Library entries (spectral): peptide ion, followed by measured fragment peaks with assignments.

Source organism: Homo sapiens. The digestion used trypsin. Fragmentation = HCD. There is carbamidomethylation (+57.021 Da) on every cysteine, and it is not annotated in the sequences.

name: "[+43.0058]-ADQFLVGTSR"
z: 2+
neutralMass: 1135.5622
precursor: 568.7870
msms:
  120.081: 14  # immonium F
  129.102: 23
  130.065: 11
  130.086: 8
  133.060: 10
  136.075: 14
  141.066: 7
  147.112: 15
  173.055: 15
  175.119: 32  # y_1
  185.164: 11
  187.071: 27
  201.123: 8
  204.097: 8
  207.112: 11
  211.144: 12
  216.061: 12
  227.066: 9
  229.154: 15
  230.076: 35  # b_2
  233.087: 10
  244.092: 62  # int(DQ)
  244.165: 25
  247.103: 37
  248.138: 7
  255.145: 12
  261.159: 9  # int(FL)
  262.150: 14  # y_2
  292.132: 11
  301.114: 8
  315.130: 23
  325.186: 37
  335.192: 9
  341.158: 8
  341.182: 12
  344.119: 22
  345.186: 14  # y_3-H2O
  346.139: 10
  358.135: 44  # b_3
  358.208: 15
  363.198: 8  # y_3
  391.160: 10  # int(DQF)
  402.208: 18  # y_4-H2O
  403.194: 9  # y_4-NH3
  420.219: 100  # y_4
  440.261: 44
  445.250: 7  # y_8-H2O²⁺
  457.205: 8
  482.260: 8
  501.278: 11  # y_5-H2O
  505.203: 33  # b_4
  519.287: 99  # y_5
  551.293: 15
  579.310: 31
  614.361: 13  # y_6-H2O
  632.372: 95  # y_6
  679.387: 10
  715.367: 8
  761.434: 11  # y_7-H2O
  779.440: 70  # y_7
  828.446: 14
  890.479: 13  # y_8-NH3
  907.503: 10  # y_8
  1022.521: 15  # y_9
Confidence in the match: 99%

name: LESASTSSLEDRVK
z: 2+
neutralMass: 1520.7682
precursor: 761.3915
msms:
  101.071: 6
  110.072: 7
  129.102: 20  # y_1-H2O
  130.086: 13  # y_1-NH3
  131.082: 7  # int(SA-CO)
  147.113: 23  # y_1
  159.076: 16  # int(SA)
  161.092: 7
  199.072: 7  # int(ES-H2O)
  201.123: 14  # int(SL)
  215.139: 87  # a_2
  217.081: 14  # int(ES)
  229.118: 17
  230.114: 11
  243.134: 90  # b_2
  245.114: 32
  246.113: 16
  300.119: 17
  312.156: 27  # b_3-H2O
  328.188: 7
  329.145: 12
  330.166: 41  # b_3
  366.139: 6
  383.192: 21  # b_4-H2O
  399.188: 7
  402.283: 38  # y_3
  435.196: 7
  497.308: 6
  517.311: 29  # y_4
  517.779: 12  # y_9²⁺
  534.271: 15
  553.261: 7
  553.794: 39
  561.290: 26  # y_10²⁺
  592.275: 12
  596.813: 18  # y_11²⁺
  631.320: 15  # y_12-H2O²⁺
  635.316: 14
  640.327: 100  # y_12²⁺
  646.354: 23  # y_5
  663.309: 48
  670.324: 7
  679.329: 26  # b_13-H2O²⁺
  679.829: 29  # b_13-NH3²⁺
  704.853: 28  # y_13²⁺
  734.376: 18
  738.843: 11
  739.354: 21
  743.393: 21
  743.879: 15
  752.385: 32  # precursor-H2O²⁺
  759.438: 19  # y_6
  846.471: 43  # y_7
  927.417: 7
  933.499: 60  # y_8
  953.471: 18
  970.466: 11
  1034.549: 59  # y_9
  1103.551: 6
  1106.577: 33
  1121.581: 86  # y_10
  1192.637: 25
  1193.599: 13
  1279.649: 79  # y_12
Confidence in the match: 99%

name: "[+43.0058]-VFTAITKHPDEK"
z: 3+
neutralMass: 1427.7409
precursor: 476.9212
msms:
  101.072: 10
  102.056: 8  # immonium E
  110.072: 39  # immonium H
  115.087: 80  # a_1
  118.087: 17
  120.081: 80  # immonium F
  129.103: 100  # y_1-H2O
  130.087: 18  # y_1-NH3
  136.076: 23
  143.082: 27  # b_1
  143.118: 6
  145.097: 17
  147.113: 20  # y_1
  157.098: 9
  157.134: 13
  158.093: 7
  166.061: 4
  167.056: 7
  173.092: 14
  175.119: 41
  176.108: 7
  185.129: 6
  187.144: 59
  215.139: 20
  219.149: 12
  221.129: 9
  225.044: 4
  230.151: 10
  231.115: 12
  237.134: 9
  239.095: 9
  240.135: 8
  242.185: 5
  245.129: 7
  249.124: 8
  258.144: 22  # y_2-H2O
  273.120: 4
  276.156: 23  # y_2
  290.147: 9  # b_2
  295.103: 4
  299.062: 7
  302.151: 10
  360.914: 9
  370.123: 7
  378.925: 11
  403.231: 25
  438.273: 16
  474.268: 25
  488.237: 28  # y_4
  502.251: 7
  511.287: 4
  519.786: 7  # b_9²⁺
  520.281: 8
  543.299: 4
  575.318: 35  # b_5
  625.290: 8  # y_5
  634.362: 8
  644.348: 4
  824.428: 15
  854.436: 17  # y_7
  967.514: 7  # y_8
  975.504: 6
  976.505: 7
  1038.546: 6  # y_9
Confidence in the match: 99%

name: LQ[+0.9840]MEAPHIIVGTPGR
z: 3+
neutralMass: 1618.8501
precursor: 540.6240
msms:
  120.081: 5
  136.076: 4
  152.107: 3
  166.061: 9
  167.081: 5
  175.119: 10  # y_1
  185.092: 4
  197.128: 6
  201.087: 4  # int(EA)
  207.124: 12  # int(PH-CO)
  215.084: 3
  215.139: 100  # a_2
  223.155: 10  # int(HI-CO)
  232.140: 5  # y_2
  233.095: 12  # int(Q[+0.9840]M-CO)
  235.119: 58  # int(PH)
  243.081: 6
  243.133: 59  # b_2
  251.150: 12  # int(HI)
  261.090: 20  # int(Q[+0.9840]M)
  306.156: 8  # int(APH)
  312.166: 17  # y_3-NH3
  329.192: 21  # y_3
  332.127: 9  # int(MEA)
  348.202: 15  # int(PHI)
  372.122: 6  # int(Q[+0.9840]ME-H2O)
  390.132: 4  # int(Q[+0.9840]ME)
  417.187: 4
  419.239: 5  # int(APHI)
  430.240: 7  # y_4
  435.197: 5  # int(EAPH)
  461.287: 7  # int(PHII)
  469.251: 6  # y_5-H2O
  475.282: 27  # y_9²⁺
  480.274: 4
  487.262: 52  # y_5
  514.803: 4  # y_10-H2O²⁺
  523.808: 44  # y_10²⁺
  538.243: 6
  548.290: 3
  555.294: 3
  559.327: 11  # y_11²⁺
  560.352: 6  # int(PHIIV)
  566.238: 15
  586.330: 61  # y_6
  611.836: 4
  614.843: 8  # y_12-H2O²⁺
  623.848: 6  # y_12²⁺
  651.328: 9
  655.389: 3
  677.268: 4
  679.322: 13
  681.413: 4
  689.368: 32  # y_13²⁺
  695.276: 4
  699.414: 100  # y_7
  744.884: 8  # y_14-H2O²⁺
  753.889: 10  # y_14²⁺
  792.407: 6
  808.365: 5  # b_7
  812.498: 53  # y_8
  949.557: 15  # y_9
  1046.609: 26  # y_10
  1117.645: 4  # y_11
Confidence in the match: 99%

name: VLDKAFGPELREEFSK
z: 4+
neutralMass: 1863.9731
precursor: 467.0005
msms:
  120.081: 33  # immonium F
  129.102: 100  # y_1-H2O
  130.086: 17  # y_1-NH3
  131.081: 16
  147.113: 25  # y_1
  155.118: 5
  159.077: 14
  183.113: 7
  185.165: 45  # a_2
  191.117: 12
  201.123: 15  # int(LD-CO)
  204.136: 5
  209.092: 9  # int(PE-H2O)
  213.159: 9  # b_2
  216.136: 6  # y_2-H2O
  226.118: 20
  227.104: 5  # int(PE)
  228.136: 5
  229.117: 8  # int(LD)
  234.145: 23  # y_2
  244.129: 27  # int(DK)
  297.157: 6
  315.166: 13  # int(DKA)
  357.216: 7
  378.863: 12  # y_9³⁺
  381.212: 9  # y_3
  390.217: 6
  410.241: 9
  428.251: 11  # int(LDKA)
  434.248: 5
  454.747: 17  # y_7²⁺
  455.255: 6
  507.597: 10
  507.939: 7
  513.271: 34  # y_13³⁺
  519.264: 8  # y_8²⁺
  519.777: 6
  551.613: 44  # y_14³⁺
  567.792: 29  # y_9²⁺
  574.334: 9
  583.316: 6
  589.308: 45  # y_15³⁺
  596.303: 66  # y_10²⁺
  597.318: 5
  637.328: 5
  660.850: 5
  661.347: 5
  669.837: 79  # y_11²⁺
  675.383: 26
  676.400: 6
  696.367: 5
  696.858: 8
  705.253: 6
  705.356: 86  # y_12²⁺
  769.402: 23  # y_13²⁺
  774.455: 12
  775.475: 6
  811.429: 5  # b_8-NH3
  826.913: 17  # y_14²⁺
  958.496: 5
  1029.538: 6
  1045.534: 7
  1134.626: 6
  1191.604: 16  # y_10
Confidence in the match: 99%